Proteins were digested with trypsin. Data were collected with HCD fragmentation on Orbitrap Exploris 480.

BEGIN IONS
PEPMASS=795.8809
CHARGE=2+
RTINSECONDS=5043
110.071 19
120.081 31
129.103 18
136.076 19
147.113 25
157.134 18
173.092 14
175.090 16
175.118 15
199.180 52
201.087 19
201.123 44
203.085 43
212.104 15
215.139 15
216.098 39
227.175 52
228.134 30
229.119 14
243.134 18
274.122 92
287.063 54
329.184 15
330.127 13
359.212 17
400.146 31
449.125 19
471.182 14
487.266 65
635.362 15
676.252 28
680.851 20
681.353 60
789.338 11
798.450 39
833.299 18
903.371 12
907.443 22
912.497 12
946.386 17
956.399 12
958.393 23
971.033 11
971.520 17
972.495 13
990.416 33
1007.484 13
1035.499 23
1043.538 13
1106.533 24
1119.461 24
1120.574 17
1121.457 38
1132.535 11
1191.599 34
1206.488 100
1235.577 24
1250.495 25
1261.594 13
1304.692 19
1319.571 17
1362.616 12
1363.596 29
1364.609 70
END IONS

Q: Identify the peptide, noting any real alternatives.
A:
1. C[Methylthio]HLAIDEQPLMFK (0.99)

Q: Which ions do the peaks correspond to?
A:
110.071	imm(H)
120.081	imm(F)
129.103	y1-H2O
147.113	y1
287.063	b2
400.146	b3
471.182	b4
635.362	y5
956.399	b8
1007.484	y8
1120.574	y9
1191.599	y10
1304.692	y11
Likely co-fragmented peptide: VQEEAQC[Methylthio]LVEELR, 2+, precursor 796.37. Ions: y1 175.118, b2 228.134, y7 907.443, y8 1035.499, y9 1106.533, y10 1235.577, y11 1364.609